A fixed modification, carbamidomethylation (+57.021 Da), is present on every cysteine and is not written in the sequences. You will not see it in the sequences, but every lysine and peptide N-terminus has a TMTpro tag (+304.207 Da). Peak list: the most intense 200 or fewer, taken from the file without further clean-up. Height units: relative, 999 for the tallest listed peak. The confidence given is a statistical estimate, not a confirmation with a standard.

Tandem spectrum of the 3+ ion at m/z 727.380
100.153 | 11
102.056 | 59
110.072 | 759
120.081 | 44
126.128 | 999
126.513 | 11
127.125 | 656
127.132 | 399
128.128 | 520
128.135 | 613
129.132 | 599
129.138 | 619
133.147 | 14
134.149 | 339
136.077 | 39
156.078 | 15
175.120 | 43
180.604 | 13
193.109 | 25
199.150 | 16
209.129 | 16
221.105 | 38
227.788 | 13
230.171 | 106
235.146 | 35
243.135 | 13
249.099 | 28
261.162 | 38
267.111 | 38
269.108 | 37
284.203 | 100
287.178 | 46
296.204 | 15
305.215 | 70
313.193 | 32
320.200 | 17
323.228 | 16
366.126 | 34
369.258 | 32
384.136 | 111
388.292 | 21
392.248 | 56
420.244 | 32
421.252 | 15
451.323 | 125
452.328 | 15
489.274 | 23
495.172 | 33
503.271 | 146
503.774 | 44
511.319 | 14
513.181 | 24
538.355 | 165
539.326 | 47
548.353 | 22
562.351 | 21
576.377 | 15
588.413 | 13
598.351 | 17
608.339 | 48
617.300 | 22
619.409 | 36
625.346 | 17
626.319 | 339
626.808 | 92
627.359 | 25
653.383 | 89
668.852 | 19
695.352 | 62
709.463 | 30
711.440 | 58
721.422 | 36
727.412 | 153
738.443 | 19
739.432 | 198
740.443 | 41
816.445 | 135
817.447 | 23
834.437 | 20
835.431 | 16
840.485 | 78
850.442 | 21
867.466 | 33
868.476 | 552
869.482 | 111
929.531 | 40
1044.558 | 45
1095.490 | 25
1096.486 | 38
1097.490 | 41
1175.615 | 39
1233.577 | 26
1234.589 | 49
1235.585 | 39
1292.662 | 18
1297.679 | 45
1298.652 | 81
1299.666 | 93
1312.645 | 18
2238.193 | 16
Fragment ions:
y1 +K	451.323
y2 +S	538.355
y3 +D	653.383
y4 +Y	816.445
y5 +I	929.531
y6 +D	1044.558
b1 +S	392.248
b4 +FSL	739.432
b5 +E	868.476
b6++ +H	503.271
b3-H2O	608.339
b4-H2O	721.422
b8-H2O++	617.300
a2	511.319
a3	598.351
a4	711.440
a5	840.485
internal LE	243.135
internal EH-H2O	249.099
internal EH	267.111
internal HM	269.108
internal HMD	384.136
internal EHMD	513.181
immonium E	102.056
immonium H	110.072
immonium F	120.081
immonium Y	136.077
cleaved tag	305.215
reporter ion	126.128
reporter ion	127.125
reporter ion	127.132
reporter ion	128.128
reporter ion	128.135
reporter ion	129.132
reporter ion	129.138
reporter ion	133.147
reporter ion	134.149
y1 isotope	452.328
b6++ isotope	503.774
y4 isotope	817.447
b5 isotope	869.482
Putative peptide: SFSLEHMDIYDSK (99%)
PTMs: only the fixed ones; Formula: C85[13C]14H152N18[15N]4O30S; Calculated monoisotopic mass: 2179.1117 Da; Intensity explained: 77%; Protein: Ectonucleotide pyrophosphatase/phosphodiesterase family member 5 (Enpp5, Q9EQG7); Location: 103-115; Measured neutral mass: 2179.118 Da; Order not fixed by the main ion series: F2-L4

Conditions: This sample is of Mus musculus origin. Proteolysis: trypsin. Measurements were performed with Orbitrap Fusion Lumos as the instrument.